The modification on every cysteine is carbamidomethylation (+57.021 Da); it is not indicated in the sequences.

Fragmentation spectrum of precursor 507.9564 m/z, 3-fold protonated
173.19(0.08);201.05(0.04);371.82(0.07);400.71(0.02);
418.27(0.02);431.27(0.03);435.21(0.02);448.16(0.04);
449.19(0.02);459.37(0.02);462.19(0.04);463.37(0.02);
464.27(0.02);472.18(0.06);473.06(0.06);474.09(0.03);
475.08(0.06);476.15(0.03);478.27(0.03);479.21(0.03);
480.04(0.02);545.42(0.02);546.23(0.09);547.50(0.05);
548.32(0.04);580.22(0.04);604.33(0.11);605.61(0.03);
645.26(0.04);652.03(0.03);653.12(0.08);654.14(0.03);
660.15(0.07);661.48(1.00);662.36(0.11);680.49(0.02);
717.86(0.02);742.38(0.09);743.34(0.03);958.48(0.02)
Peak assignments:
- 431.27: y3
- 645.26: y5
- 742.38: y6
- 371.82: y6(2+)
- 604.33: y10(2+)
- 661.48: y11(2+)
- 717.86: y12(2+)
- 201.05: b2
- 546.23: y4 or b10(2+)
- 743.34: y6 M+1
Interpretation: SLNIK[+8.0142]TDPVDIYK[+8.0142] 99%
Monoisotopic mass: 1520.8421 Da
Bonds covered: 6 of 12
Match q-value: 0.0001
Protein's organism: Homo sapiens
Neutral mass: 1520.847 Da
Residues the ladder does not order: I4-D7, V9-D10, I11-K13

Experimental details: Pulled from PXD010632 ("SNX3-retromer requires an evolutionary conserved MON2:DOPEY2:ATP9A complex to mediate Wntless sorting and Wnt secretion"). Taxon: Homo sapiens. Cleavage enzyme: trypsin. Acquisition: CID on LTQ Orbitrap Velos. Fragment masses are of low resolution, good to about 0.5 m/z.